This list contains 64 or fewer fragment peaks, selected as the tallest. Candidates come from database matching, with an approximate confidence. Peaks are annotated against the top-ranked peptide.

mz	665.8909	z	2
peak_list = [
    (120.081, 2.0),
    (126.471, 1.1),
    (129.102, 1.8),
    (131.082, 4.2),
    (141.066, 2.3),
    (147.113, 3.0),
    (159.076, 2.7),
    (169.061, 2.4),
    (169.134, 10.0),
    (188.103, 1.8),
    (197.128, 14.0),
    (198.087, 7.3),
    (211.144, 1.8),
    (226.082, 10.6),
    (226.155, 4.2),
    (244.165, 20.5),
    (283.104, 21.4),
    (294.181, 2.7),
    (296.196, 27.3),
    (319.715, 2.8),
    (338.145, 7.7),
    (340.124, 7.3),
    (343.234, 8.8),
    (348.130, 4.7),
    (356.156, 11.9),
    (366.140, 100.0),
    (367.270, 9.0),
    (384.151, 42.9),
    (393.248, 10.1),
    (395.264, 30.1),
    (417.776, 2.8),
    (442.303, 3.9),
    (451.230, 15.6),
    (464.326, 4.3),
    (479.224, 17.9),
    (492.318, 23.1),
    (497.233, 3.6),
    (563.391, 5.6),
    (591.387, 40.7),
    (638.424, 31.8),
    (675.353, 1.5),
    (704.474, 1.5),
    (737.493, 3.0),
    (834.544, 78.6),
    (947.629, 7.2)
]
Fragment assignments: y1 = 147.113 | y2 = 244.165 | y3 = 343.234 | y4 = 442.303 | y6 = 638.424 | y7 = 737.493 | y8 = 834.544 | y8 2+ = 417.776 | y9 = 947.629 | b2 = 169.061 | b3 = 226.082 | b4 = 283.104 | b5 = 384.151 | b6 = 497.233 | y1-H2O = 129.102 | y2-H2O = 226.155 | b5-H2O = 366.140 | b6-H2O = 479.224 | b8-H2O = 675.353 | a2 = 141.066 | a3 = 198.087 | a5 = 356.156 | GT-CO internal = 131.082 | GT internal = 159.076 | PV-CO internal = 169.134 | PV internal = 197.128 | LP internal = 211.144 | PVP internal = 294.181 | VPV internal = 296.196 | PVPV internal = 393.248 | VPVV internal = 395.264 | PVPVV internal = 492.318 | PVPVVV internal = 591.387
First choice: AN(-nh3)GGTLPVPVVVPK
Confidence in the match: fair
Observed mass: 1329.767 Da

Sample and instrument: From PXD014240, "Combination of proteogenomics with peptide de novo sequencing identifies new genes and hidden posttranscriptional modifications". The sample derives from Sordaria macrospora. Sample conditions: strain: R19027 (wild type); genotype: wild type; genome: PRJNA391581; material: mycelium; time: 7 days; medium: BMM liquid medium; method: trypsin digestion, pH 8. The proteins had been digested by trypsin.